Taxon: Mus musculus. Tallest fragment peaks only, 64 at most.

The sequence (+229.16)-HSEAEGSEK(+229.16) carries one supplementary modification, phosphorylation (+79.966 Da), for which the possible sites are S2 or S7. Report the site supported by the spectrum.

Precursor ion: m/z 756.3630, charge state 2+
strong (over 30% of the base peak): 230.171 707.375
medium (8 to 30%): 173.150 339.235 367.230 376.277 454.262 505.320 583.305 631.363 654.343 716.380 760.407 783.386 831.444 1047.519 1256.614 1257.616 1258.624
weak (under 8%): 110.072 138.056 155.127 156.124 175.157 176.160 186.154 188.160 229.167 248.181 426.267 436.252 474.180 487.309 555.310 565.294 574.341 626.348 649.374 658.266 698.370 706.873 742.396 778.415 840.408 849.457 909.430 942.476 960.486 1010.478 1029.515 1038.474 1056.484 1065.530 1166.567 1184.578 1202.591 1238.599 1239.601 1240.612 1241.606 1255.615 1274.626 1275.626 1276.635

S7 fits b2+ at 454.262, b3+ at 583.305 and b5+ at 783.386; the alternative, S2, fails to. The residue carrying it is S7: (+229.16)-HSEAEGS(+79.97)EK(+229.16).

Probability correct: 99%
Peak labels: cleaved tag 230.171 | prec-H3PO4++ 707.375 | b1+ 367.230 | y8-H3PO4+ 1047.519 | b3+ 583.305 | y4-H3PO4+ 631.363 | y1+ 376.277 | a1+ 339.235 | y6-H3PO4+ 831.444 | b5+ 783.386 | b2+ 454.262 | b4+ 654.343 | y2+ 505.320 | y5-H3PO4+ 760.407 | a3+ 555.310 | y7-H3PO4+ 960.486 | y3-H3PO4+ 574.341 | b7-H3PO4+ 909.430 | b8-H3PO4+ 1038.474 | immonium H 110.072 | b6+ 840.408 | a4+ 626.348 | a2+ 426.267 | y2-H2O+ 487.309 | b3-H2O+ 565.294 | b2-H2O+ 436.252